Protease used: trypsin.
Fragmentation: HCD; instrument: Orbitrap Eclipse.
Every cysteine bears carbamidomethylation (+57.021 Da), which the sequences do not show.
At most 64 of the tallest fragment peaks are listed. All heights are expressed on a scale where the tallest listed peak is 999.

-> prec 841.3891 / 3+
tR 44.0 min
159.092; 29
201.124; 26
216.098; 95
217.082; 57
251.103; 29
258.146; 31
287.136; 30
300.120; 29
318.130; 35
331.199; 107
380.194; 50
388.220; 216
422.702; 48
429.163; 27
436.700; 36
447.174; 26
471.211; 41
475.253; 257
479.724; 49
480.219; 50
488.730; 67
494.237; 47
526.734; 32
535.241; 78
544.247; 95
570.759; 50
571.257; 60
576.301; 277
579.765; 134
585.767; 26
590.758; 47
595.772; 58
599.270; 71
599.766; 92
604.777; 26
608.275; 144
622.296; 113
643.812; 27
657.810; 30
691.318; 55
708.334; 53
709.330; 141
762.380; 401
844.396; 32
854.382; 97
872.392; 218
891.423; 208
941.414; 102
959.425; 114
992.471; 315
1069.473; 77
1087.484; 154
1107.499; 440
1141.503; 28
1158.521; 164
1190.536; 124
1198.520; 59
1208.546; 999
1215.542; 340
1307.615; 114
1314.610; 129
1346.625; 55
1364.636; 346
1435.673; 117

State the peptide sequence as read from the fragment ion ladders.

Taking the precursor at m/z 841.3891 with its charge of 3+, we get a neutral mass of 2521.145 Da.

y ions, from the C-terminus, starting at water plus a proton (19.018):
y(n) 331.199: +312.181 = a stretch that the mass alone does not identify
y(n) 388.220: +57.021 = G
y(n) 475.253: +87.033 = S
y(n) 576.301: +101.048 = T
y(n) 762.380: +186.079 = W
y(n) 891.423: +129.043 = E
y(n) 992.471: +101.048 = T
y(n) 1107.499: +115.028 = D
y(n) 1208.546: +101.047 = T
y(n) 1307.615: +99.069 = V
y(n) 1364.636: +57.021 = G
y(n) 1435.673: +71.037 = A
Beyond the last y ion, up to the whole peptide (MH+): 1086.48 = a stretch that the mass alone does not identify

With a proton (1.007) as the starting point, the b ladder from the N-terminus reads:
b(n) 380.194: +379.187 = a stretch that the mass alone does not identify
b(n) 494.237: +114.043 = N
b(n) 622.296: +128.059 = Q
b(n) 709.330: +87.034 = S
b(n) 872.392: +163.062 = Y
b(n) 959.425: +87.033 = S
b(n) 1087.484: +128.059 = Q
b(n) 1158.521: +71.037 = A
b(n) 1215.542: +57.021 = G
b(n) 1314.610: +99.068 = V

Sequence with mass gaps: [gap 379.187]NQSYSQAGVTDTEWTSG[gap 312.181].

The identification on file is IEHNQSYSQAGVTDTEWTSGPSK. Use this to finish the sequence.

379.187: IEH, 379.186 by calculation
312.181: PSK, 312.180 by calculation
Calculated mass 2521.136 Da; observed 2521.145 Da.

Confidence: 99%
Ions assigned: 331.199 = y3, 388.220 = y4, 475.253 = y5, 576.301 = y6, 762.380 = y7, 891.423 = y8, 992.471 = y9, 1107.499 = y10, 1208.546 = y11, 604.777 = y11^2+, 1307.615 = y12, 1364.636 = y13, 1435.673 = y14, 380.194 = b3, 494.237 = b4, 622.296 = b5, 709.330 = b6, 872.392 = b7, 436.700 = b7^2+, 959.425 = b8, 480.219 = b8^2+, 1087.484 = b9, 544.247 = b9^2+, 1158.521 = b10, 579.765 = b10^2+, 1215.542 = b11, 608.275 = b11^2+, 1314.610 = b12, 657.810 = b12^2+, 708.334 = b13^2+, 1190.536 = y11-H2O, 595.772 = y11-H2O^2+, 1346.625 = y13-H2O, 691.318 = b6-H2O, 854.382 = b7-H2O, 941.414 = b8-H2O, 471.211 = b8-H2O^2+, 1069.473 = b9-H2O, 535.241 = b9-H2O^2+, 1141.503 = b10-NH3, 570.759 = b10-H2O^2+, 1198.520 = b11-NH3, 599.270 = b11-H2O^2+, 599.766 = b11-NH3^2+, 844.396 = a7, 201.124 = VT internal, 216.098 = QS internal, 217.082 = TD internal, 251.103 = SY internal, 258.146 = GVT internal, 287.136 = SQA internal, 300.120 = TDT-H2O internal, 318.130 = TDT internal, 447.174 = TDTE internal, 159.092 = imm W, 571.257 = b10-H2O^2+ 13C